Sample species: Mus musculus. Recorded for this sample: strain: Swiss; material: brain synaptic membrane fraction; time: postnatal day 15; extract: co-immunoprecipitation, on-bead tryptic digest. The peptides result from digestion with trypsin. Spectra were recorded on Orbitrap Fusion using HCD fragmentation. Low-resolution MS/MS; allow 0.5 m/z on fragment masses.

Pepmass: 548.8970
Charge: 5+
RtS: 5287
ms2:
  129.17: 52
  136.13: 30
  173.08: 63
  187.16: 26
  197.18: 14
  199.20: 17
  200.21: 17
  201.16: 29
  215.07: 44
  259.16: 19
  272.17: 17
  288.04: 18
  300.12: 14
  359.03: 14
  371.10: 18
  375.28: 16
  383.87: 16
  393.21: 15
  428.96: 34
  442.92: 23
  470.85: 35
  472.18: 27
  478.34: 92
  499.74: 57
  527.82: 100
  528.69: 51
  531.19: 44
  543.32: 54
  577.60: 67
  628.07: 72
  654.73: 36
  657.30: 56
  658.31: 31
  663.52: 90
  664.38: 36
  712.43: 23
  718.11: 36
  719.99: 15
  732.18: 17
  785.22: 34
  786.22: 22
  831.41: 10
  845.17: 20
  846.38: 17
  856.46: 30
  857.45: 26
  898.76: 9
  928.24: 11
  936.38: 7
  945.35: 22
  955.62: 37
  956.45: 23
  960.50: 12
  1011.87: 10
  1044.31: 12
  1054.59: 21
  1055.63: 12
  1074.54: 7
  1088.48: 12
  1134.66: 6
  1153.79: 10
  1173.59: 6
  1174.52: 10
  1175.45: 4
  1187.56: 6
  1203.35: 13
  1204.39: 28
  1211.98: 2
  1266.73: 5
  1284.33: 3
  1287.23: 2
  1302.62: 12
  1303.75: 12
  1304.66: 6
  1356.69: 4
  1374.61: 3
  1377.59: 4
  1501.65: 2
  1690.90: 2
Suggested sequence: VDGDALMKDVEEIATVVVAKPRQEK
Confidence: high
Modifications: none
Formula: C118H202N32O40S
Error: +0.3 ppm
Explained intensity: 46%
Bonds covered: 13 of 24
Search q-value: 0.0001
Species: Mus musculus
Neutral mass: 2739.449 Da
Stretches of unproven order: V1-D2, D4-D9, V10-E11, P21-K25
What each peak is: 187.16 [a(2)+], 215.07 [b(2)+], 259.16 [y(2)-NH3+], 272.17 [b(3)+], 393.21 [y(6)++], 428.96 [y(7)++], 442.92 [y(12)+++], 478.34 [y(8)++], 527.82 [y(9)++], 577.60 [y(10)++], 628.07 [y(11)++], 657.30 [y(5)+], 658.31 [y(5)+ isotope], 663.52 [y(12)++], 719.99 [y(13)++], 856.46 [y(7)+], 898.76 [y(16)++], 945.35 [b(9)+], 955.62 [y(8)+], 956.45 [y(8)+ isotope], 1054.59 [y(9)+], 1055.63 [y(9)+ isotope], 1153.79 [y(10)+], 1173.59 [b(11)+], 1302.62 [b(12)+], 1303.75 [b(12)+ isotope]